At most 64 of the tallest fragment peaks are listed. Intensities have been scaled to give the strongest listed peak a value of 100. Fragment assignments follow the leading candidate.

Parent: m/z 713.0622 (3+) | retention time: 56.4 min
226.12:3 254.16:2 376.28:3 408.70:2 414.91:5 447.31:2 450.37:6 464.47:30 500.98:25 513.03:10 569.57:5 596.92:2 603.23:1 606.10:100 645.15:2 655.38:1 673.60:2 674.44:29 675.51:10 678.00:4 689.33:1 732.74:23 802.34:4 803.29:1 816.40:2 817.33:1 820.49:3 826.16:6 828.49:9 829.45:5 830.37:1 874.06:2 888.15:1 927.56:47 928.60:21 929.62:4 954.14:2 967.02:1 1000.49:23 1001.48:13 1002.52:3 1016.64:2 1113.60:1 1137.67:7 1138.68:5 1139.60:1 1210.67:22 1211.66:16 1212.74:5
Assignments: 816.40 is y7, 408.70 is y7++, 1000.49 is y9 +PS, 500.98 is y9++, 1113.60 is y10 +L, 1210.67 is y11 +P, 606.10 is y11++, 732.74 is y14++ +PGV, 674.44 is b4, 828.49 is b6 +PG, 927.56 is b7 +V, 464.47 is b7++, 513.03 is b8++ +P, 1137.67 is b9 +L, 569.57 is b9++, 675.51 is b4 iso1, 817.33 is y7 iso1, 829.45 is b6 iso1, 928.60 is b7 iso1, 1001.48 is y9 iso1, 1138.68 is b9 iso1, 1211.66 is y11 iso1
Top candidate: [TMT6plex]-YPLAPGVPLPSPQDLMGR
Confidence: highly likely, 90%
Lower-ranked matches: none
Monoisotopic mass: 2136.1604 Da | Precursor mass error: +2.0 ppm | Cleavages seen: 6 of 17 | Protein match: 1-phosphatidylinositol 4,5-bisphosphate phosphodiesterase beta-3 (PLCB3, Q01970) | Taxon: Homo sapiens | Precursor neutral mass: 2136.165 Da

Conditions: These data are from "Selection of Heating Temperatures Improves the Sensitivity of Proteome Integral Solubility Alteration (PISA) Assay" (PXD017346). The analysed material came from Homo sapiens. Conditions of this sample: material: cell line lysate. enzyme=trypsin. Acquisition: CID on Orbitrap Fusion. Fragments were measured at unit resolution, so match them within 0.5 m/z.